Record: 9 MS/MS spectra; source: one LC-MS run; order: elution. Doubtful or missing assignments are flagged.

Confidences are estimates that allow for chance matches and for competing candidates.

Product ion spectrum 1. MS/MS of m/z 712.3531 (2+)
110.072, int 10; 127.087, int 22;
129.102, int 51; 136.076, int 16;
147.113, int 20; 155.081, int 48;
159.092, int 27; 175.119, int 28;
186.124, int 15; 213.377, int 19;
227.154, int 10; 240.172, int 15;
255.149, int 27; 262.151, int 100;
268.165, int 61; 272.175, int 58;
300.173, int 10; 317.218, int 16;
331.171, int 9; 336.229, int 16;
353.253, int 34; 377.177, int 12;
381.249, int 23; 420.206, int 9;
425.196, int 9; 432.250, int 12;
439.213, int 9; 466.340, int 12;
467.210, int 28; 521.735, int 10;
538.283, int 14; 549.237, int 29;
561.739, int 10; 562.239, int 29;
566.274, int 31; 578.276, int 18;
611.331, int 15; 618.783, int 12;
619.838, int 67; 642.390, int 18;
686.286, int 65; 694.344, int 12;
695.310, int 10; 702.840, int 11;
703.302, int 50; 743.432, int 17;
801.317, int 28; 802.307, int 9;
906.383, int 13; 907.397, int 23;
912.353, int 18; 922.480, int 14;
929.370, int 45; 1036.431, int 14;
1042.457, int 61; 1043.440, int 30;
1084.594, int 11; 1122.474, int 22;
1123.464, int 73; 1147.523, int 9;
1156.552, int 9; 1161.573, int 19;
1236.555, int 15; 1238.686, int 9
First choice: GPLLLQDHGDDSR isolated at M+1, highly likely
Chemical formula: C59H95N19O22 | Backbone bonds with an ion: 10 of 12 | Order not shown by the fragments: G1-P2, G9-D10
Interpreted peaks:
- 110.072: H immonium
- 127.087: a2
- 155.081: b2
- 175.119: y1
- 240.172: a3
- 262.151: y2
- 268.165: b3
- 353.253: a4
- 377.177: y3
- 381.249: b4
- 521.735: y9 2+
- 549.237: y5
- 578.276: y10 2+
- 686.286: y6
- 702.840: prec-H2O 2+
- 801.317: y7
- 912.353: y8-NH3
- 929.370: y8
- 1042.457: y9
- 1161.573: b11

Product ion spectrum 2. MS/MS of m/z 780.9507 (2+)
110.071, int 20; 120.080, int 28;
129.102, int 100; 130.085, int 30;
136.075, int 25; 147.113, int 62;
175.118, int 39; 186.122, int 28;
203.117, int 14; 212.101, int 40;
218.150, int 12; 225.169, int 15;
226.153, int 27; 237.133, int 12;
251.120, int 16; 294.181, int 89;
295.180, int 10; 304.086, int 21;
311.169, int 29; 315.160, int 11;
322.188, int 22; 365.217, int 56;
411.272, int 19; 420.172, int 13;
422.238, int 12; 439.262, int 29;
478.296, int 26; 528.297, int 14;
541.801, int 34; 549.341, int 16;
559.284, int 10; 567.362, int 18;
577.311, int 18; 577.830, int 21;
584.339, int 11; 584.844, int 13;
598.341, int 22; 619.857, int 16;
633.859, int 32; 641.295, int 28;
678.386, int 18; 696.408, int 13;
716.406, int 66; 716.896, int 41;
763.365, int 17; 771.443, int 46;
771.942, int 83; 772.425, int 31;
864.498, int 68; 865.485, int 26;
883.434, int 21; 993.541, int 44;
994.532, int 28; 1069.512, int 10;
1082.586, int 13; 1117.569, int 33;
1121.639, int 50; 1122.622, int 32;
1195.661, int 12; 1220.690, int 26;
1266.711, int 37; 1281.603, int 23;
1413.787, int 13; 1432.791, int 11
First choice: KPNVKEPFAALAFK isolated at M+1, almost certain
Chemical formula: C75H118N18O18 | Backbone bonds with an ion: 11 of 13 | Order not shown by the fragments: P7-A9
Interpreted peaks:
- 120.080: F immonium
- 129.102: y1-H2O
- 130.085: y1-NH3
- 147.113: y1
- 212.101: int PN
- 226.153: b2
- 294.181: y2
- 311.169: int PNV
- 322.188: b3-H2O
- 365.217: y3
- 411.272: a4
- 422.238: b4-NH3
- 439.262: b4
- 478.296: y4
- 541.801: b10 2+
- 549.341: y5
- 567.362: b5
- 598.341: b11 2+
- 633.859: b12 2+
- 678.386: b6-H2O
- 696.408: b6
- 716.406: y13 2+
- 771.443: prec-H2O 2+
- 771.942: prec-NH3 2+
- 864.498: y8
- 993.541: y9
- 994.532: b9-NH3
- 1082.586: b10
- 1121.639: y10
- 1195.661: b11
- 1220.690: y11
- 1266.711: b12
- 1413.787: b13

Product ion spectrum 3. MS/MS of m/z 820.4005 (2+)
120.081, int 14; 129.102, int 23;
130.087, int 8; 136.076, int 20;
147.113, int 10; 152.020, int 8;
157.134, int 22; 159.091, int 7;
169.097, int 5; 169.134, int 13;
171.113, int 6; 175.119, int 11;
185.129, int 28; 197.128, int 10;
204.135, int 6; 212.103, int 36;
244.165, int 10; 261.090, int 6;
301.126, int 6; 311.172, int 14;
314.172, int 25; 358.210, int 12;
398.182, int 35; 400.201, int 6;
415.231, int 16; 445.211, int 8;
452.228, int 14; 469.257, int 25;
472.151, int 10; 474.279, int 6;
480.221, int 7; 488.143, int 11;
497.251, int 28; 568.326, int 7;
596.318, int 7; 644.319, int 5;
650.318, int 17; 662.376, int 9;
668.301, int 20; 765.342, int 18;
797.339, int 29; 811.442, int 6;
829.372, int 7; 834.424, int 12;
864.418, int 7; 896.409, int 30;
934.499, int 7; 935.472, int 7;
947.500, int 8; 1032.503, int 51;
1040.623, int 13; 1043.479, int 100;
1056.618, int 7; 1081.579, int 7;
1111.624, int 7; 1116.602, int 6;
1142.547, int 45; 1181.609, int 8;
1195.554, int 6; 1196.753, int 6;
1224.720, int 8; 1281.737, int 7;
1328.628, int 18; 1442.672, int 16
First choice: VPNWVFVESENYR isolated at M+1, almost certain
Chemical formula: C76H107N19O22 | Backbone bonds with an ion: 9 of 12 | Order not shown by the fragments: V1-P2, S9-E10, N11-Y12
Interpreted peaks:
- 120.081: F immonium
- 136.076: Y immonium
- 159.091: W immonium
- 169.134: a2
- 175.119: y1
- 197.128: b2
- 212.103: int PN
- 311.172: b3
- 398.182: int PNW
- 400.201: int NWV
- 452.228: y3
- 469.257: a4
- 480.221: b4-NH3
- 497.251: b4
- 568.326: a5
- 596.318: b5
- 644.319: int PNWVF
- 668.301: y5
- 797.339: y6
- 896.409: y7
- 1043.479: y8
- 1142.547: y9
- 1328.628: y10
- 1442.672: y11

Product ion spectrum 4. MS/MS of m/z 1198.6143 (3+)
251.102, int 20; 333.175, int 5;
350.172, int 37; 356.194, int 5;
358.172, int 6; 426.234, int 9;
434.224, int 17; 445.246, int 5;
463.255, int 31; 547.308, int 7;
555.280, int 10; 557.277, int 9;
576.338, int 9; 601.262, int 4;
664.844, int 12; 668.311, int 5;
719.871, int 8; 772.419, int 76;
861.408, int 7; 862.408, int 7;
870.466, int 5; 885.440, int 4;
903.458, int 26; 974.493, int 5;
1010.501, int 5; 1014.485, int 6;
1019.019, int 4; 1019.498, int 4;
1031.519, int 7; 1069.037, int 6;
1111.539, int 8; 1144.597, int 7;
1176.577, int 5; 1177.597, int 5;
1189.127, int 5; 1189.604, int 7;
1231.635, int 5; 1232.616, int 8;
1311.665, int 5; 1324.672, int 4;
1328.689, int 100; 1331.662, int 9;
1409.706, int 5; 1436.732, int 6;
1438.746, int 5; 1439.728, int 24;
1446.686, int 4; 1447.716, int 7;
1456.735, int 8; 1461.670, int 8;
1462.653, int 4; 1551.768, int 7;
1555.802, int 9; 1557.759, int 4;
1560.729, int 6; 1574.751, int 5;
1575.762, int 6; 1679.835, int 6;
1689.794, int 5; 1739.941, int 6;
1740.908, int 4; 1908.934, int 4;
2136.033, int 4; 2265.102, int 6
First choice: SYVLINN[+0.9840]GKGEFIDQTQQVQPSLQMPGAITDAK isolated at M+2, more likely than not; else SYVLIN[+0.9840]NGKGEFIDQTQQVQPSLQMPGAITDAK isolated at M+2, less likely
Interpreted peaks, assuming the first:
- 251.102: b2
- 333.175: y3
- 350.172: b3
- 356.194: int QQV
- 358.172: int QTQ
- 426.234: int QPSL
- 434.224: y4
- 445.246: b4-H2O
- 463.255: b4
- 547.308: y5
- 555.280: int PGAITD
- 557.277: int PSLQM
- 576.338: b5
- 664.844: y13 2+
- 719.871: y14-H2O 2+
- 772.419: y8
- 885.440: y9-H2O
- 903.458: y9
- 1014.485: y10-NH3
- 1031.519: y10
- 1144.597: y11
- 1176.577: b11
- 1231.635: y12
- 1311.665: y13-NH3
- 1328.689: y13
- 1436.732: b13
- 1438.746: y14-H2O
- 1439.728: y14-NH3
- 1456.735: y14
- 1551.768: b14
- 1555.802: y15
- 1679.835: b15
- 1908.934: b17
- 2136.033: b19

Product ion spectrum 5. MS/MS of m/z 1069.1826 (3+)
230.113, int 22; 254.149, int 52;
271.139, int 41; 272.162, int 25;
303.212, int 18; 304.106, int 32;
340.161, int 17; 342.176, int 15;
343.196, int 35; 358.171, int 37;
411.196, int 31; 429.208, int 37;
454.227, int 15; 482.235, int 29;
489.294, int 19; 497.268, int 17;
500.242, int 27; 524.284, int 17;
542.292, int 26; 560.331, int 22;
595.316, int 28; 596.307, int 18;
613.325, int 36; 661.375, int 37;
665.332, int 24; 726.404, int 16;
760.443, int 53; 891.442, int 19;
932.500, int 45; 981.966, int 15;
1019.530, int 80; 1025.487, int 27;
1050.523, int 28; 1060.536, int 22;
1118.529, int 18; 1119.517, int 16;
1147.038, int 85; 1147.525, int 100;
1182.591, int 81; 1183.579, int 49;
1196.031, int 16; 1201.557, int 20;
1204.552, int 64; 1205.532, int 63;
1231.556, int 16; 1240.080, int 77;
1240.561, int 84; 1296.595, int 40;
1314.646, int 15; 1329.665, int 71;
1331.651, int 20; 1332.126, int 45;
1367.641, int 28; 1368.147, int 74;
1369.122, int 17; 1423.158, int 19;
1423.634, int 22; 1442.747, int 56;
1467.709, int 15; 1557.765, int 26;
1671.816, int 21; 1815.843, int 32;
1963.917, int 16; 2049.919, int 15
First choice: ISAAQAALAN[+0.9840]GGESFGSNDIFYSGDVTAWRK isolated at M+1, highly likely
Chemical formula: C141H210N38O48 | Backbone bonds with an ion: 24 of 30 | Order not shown by the fragments: I1-A3, G12-E13, G16-S17, G24-D25, R30-K31
Interpreted peaks:
- 230.113: int SAA
- 254.149: b3-H2O
- 271.139: int AAQ
- 272.162: b3
- 303.212: y2
- 342.176: int AAQA
- 343.196: b4
- 358.171: int SAAQ
- 454.227: b5-NH3
- 489.294: y3
- 524.284: b6-H2O
- 542.292: b6
- 560.331: y4
- 595.316: b7-H2O
- 596.307: b7-NH3
- 613.325: b7
- 661.375: y5
- 665.332: y11 2+
- 726.404: b8
- 760.443: y6
- 932.500: y8
- 981.966: y17 2+
- 1019.530: y9
- 1025.487: y18 2+
- 1118.529: y20 2+
- 1147.038: y21 2+
- 1182.591: y10
- 1196.031: y22-NH3 2+
- 1204.552: y22 2+
- 1231.556: y23-NH3 2+
- 1240.080: y23 2+
- 1296.595: y24 2+
- 1329.665: y11
- 1332.126: y25 2+
- 1367.641: y26 2+
- 1368.147: y26 2+ isotope
- 1423.158: y27-NH3 2+
- 1442.747: y12
- 1557.765: y13
- 1671.816: y14
- 1815.843: y16

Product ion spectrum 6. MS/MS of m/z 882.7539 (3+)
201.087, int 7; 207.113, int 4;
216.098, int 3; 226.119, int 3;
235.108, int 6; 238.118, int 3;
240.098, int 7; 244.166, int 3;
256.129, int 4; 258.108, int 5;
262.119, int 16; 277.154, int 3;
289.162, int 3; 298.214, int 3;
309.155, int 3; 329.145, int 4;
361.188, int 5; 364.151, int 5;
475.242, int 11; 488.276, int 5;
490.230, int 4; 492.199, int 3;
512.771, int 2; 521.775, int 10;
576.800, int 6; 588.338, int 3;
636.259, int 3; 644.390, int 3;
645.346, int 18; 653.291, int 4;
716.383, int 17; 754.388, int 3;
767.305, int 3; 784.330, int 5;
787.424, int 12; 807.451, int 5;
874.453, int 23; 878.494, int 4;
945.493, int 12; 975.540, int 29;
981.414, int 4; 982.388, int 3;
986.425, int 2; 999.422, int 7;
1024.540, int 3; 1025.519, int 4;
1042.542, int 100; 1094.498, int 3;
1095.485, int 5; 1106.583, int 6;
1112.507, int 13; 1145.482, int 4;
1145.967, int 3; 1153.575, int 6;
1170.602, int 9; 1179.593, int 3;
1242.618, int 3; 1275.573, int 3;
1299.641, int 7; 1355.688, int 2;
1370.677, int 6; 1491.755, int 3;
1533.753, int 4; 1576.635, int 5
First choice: FNVEYMSQIYAEQPASAAGIWNR isolated at M+1, almost certain
Chemical formula: C119H173N31O36S | Backbone bonds with an ion: 18 of 22 | Order not shown by the fragments: F1-N2, S7-Q8, G19-I20, N22-R23
Interpreted peaks:
- 201.087: int AE
- 207.113: int YA-CO
- 216.098: int SQ
- 226.119: int QP
- 235.108: int YA
- 238.118: int PAS-H2O
- 240.098: int EQ-H2O
- 256.129: int PAS
- 258.108: int EQ
- 262.119: b2
- 277.154: int IY
- 289.162: y2
- 329.145: int AEQ
- 361.188: b3
- 364.151: int YAE
- 475.242: y3
- 490.230: b4
- 512.771: y10-H2O 2+
- 521.775: y10 2+
- 576.800: y11-H2O 2+
- 645.346: y5
- 653.291: b5
- 716.383: y6
- 767.305: b6-NH3
- 784.330: b6
- 787.424: y7
- 874.453: y8
- 945.493: y9
- 981.414: b8-H2O
- 982.388: b8-NH3
- 999.422: b8
- 1024.540: y10-H2O
- 1025.519: y10-NH3
- 1042.542: y10
- 1094.498: b9-H2O
- 1095.485: b9-NH3
- 1112.507: b9
- 1153.575: y11-NH3
- 1170.602: y11
- 1275.573: b10
- 1299.641: y12
- 1370.677: y13
- 1533.753: y14

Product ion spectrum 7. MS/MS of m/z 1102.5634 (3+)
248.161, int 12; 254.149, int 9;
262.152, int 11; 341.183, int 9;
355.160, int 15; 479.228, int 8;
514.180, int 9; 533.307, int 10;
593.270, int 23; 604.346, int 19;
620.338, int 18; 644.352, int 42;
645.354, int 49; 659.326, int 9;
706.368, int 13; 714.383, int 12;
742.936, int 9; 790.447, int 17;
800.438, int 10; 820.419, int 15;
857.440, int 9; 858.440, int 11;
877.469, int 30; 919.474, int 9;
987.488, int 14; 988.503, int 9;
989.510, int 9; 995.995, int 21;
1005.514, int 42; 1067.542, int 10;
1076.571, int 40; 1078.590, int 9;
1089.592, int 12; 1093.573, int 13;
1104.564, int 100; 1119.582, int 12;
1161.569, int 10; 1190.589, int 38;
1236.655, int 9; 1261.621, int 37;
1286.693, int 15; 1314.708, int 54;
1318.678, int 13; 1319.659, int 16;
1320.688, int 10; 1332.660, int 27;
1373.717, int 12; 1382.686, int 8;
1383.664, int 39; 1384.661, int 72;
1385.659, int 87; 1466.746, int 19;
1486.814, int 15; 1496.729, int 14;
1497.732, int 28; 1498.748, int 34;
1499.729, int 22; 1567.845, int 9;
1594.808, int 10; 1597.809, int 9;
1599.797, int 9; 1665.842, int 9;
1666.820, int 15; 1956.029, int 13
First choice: DTRDLLYQVPLPGVAGNYAASPSVNIGGMSNK isolated at M+1, highly likely
Chemical formula: C144H230N40O47S | Backbone bonds with an ion: 13 of 31 | Order not shown by the fragments: D1-R3, D4-L6, Y7-Q8, P10-L11, P12-V14, A15-Y18, S21-S23, V24-N25, M29-K32
Interpreted peaks:
- 254.149: int PGV
- 479.228: y4
- 593.270: y6
- 706.368: y7
- 714.383: b6
- 919.474: y9
- 987.488: b8-H2O
- 988.503: y10-H2O
- 989.510: y10-H2O isotope
- 995.995: y21 2+
- 1005.514: b8
- 1076.571: a9
- 1104.564: b9
- 1190.589: y12
- 1261.621: y13
- 1314.708: b11
- 1332.660: y14
- 1466.746: y29 2+
- 1567.845: b14

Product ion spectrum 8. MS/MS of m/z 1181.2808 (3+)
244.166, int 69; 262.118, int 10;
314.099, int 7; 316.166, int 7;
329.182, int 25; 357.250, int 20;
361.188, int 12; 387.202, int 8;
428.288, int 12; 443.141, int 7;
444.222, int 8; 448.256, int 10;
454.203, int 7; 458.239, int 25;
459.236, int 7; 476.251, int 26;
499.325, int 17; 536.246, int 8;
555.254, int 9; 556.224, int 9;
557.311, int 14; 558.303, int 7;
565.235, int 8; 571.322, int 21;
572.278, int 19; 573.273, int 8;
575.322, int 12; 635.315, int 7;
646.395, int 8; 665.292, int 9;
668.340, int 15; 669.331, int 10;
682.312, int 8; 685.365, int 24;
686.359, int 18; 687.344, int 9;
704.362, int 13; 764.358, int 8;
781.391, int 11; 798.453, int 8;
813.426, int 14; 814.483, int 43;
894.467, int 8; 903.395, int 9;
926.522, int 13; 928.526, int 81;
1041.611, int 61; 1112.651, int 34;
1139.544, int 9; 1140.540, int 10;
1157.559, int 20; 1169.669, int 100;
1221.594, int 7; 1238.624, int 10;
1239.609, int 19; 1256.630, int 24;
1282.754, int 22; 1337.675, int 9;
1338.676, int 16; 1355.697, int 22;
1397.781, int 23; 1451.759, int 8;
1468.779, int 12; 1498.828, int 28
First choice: TINFVEGPNNAVVIEDESLTDLGAINPAFAALPK isolated at M+2, almost certain
Chemical formula: C159H251N39O52 | Backbone bonds with an ion: 21 of 33 | Order not shown by the fragments: T1-N3, G7-A11, E15-L19, P27-A28, P33-K34
Interpreted peaks:
- 244.166: y2
- 262.118: int NF
- 316.166: int PAF
- 329.182: b3
- 357.250: y3
- 361.188: int NFV
- 387.202: int PAFA
- 428.288: y4
- 448.256: a4
- 458.239: b4-H2O
- 476.251: b4
- 499.325: y5
- 557.311: b5-H2O
- 571.322: int PAFAAL
- 575.322: b5
- 646.395: y6
- 686.359: b6-H2O
- 704.362: b6
- 814.483: y8
- 928.526: y9
- 1041.611: y10
- 1112.651: y11
- 1139.544: b11-H2O
- 1140.540: b11-NH3
- 1157.559: b11
- 1169.669: y12
- 1238.624: b12-H2O
- 1239.609: b12-NH3
- 1256.630: b12
- 1282.754: y13
- 1337.675: b13-H2O
- 1338.676: b13-NH3
- 1355.697: b13
- 1397.781: y14
- 1451.759: b14-NH3
- 1468.779: b14
- 1498.828: y15

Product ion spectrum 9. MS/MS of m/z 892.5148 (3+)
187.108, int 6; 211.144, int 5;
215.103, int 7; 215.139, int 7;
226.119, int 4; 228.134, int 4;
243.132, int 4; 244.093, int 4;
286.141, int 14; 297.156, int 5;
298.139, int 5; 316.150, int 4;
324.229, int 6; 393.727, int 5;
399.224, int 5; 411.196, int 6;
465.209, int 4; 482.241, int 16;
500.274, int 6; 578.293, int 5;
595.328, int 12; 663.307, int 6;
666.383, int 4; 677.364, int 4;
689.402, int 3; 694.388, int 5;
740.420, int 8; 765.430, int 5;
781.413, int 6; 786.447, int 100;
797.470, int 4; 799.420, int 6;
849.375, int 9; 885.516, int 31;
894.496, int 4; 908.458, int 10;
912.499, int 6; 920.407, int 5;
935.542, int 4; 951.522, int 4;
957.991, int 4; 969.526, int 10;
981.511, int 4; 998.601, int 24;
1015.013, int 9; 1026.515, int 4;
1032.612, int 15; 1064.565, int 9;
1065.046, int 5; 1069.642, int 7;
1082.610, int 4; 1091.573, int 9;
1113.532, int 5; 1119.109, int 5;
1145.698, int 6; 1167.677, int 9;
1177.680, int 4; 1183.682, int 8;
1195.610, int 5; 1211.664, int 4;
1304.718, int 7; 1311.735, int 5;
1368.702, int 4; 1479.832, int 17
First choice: DVALTLEGLGILPAGANALVPSQIVSR isolated at M+1, almost certain
Chemical formula: C119H204N32O37 | Backbone bonds with an ion: 16 of 26 | Order not shown by the fragments: D1-V2, L6-G8, P13-A14, G15-A16, S22-R27
Interpreted peaks:
- 187.108: a2
- 211.144: int LP
- 215.103: b2
- 215.139: int LT
- 226.119: int PAG
- 228.134: int GLG
- 243.132: int LE
- 286.141: b3
- 297.156: int PAGA
- 324.229: int ILP
- 393.727: y7 2+
- 399.224: b4
- 500.274: b5
- 689.402: y6
- 740.420: y15 2+
- 781.413: b8-H2O
- 786.447: y7
- 799.420: b8
- 885.516: y8
- 894.496: b9-H2O
- 912.499: b9
- 951.522: b10-H2O
- 969.526: b10
- 998.601: y9
- 1069.642: y10
- 1082.610: b11
- 1177.680: b12-H2O
- 1183.682: y11
- 1311.735: y13
- 1479.832: y15

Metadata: Species: Maribacter sp. MAR_2009_72. Sample details: strain: MAR_2009_72 (DSM 29384); material: cells; medium: HaHa_100V with 0.3 g/L casamino acids; treatment: galactose; dose: 2 g/L; time: harvest at OD600 0.25. Enzyme used for proteolysis: trypsin. Peptides were fragmented with HCD and the spectra were recorded on Q Exactive HF.